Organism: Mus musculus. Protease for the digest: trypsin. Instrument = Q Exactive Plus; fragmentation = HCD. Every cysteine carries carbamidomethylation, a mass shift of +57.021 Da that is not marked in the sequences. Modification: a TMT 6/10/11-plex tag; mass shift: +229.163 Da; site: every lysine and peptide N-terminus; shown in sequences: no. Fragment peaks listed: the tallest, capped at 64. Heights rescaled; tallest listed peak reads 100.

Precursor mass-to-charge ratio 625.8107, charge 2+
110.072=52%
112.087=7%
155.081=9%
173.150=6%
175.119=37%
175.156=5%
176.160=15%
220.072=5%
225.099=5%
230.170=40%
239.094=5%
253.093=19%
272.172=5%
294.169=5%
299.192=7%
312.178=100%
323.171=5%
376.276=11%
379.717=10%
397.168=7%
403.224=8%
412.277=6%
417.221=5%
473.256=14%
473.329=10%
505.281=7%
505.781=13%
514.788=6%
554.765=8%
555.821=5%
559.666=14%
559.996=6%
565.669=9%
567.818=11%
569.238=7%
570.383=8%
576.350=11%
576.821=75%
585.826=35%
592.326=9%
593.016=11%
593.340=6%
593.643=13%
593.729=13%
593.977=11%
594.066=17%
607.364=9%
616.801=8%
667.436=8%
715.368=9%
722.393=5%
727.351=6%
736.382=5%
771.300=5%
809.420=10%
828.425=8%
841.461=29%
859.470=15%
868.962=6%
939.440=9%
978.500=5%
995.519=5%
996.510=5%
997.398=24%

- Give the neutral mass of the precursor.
  That works out to 1249.607 Da: (m/z − 1.00728) × 2.

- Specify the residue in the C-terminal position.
  It is arginine (R).

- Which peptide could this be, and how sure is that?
  S(+79.97)LVSQDHR, probability 98%

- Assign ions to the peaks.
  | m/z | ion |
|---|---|
| 110.07 | imm. H |
| 112.09 | imm. R-17 |
| 175.12 | y1 |
| 230.17 | whole tag |
| 294.17 | y2-18 |
| 312.18 | y2 |
| 397.17 | b1 |
| 412.28 | b2-98 |
| 576.82 | precursor-98(2+) |
| 616.80 | precursor-18(2+) |
| 841.46 | b6-98 |
| 939.44 | b6 |

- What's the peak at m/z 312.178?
  Peak at m/z 312.178, assigned y2: the last 2 residues (HR), charge 1+.

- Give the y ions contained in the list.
  y1 and y2.

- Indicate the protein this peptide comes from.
  Rho guanine nucleotide exchange factor 10 (Arhgef10, Q8C033), residues 355 to 362.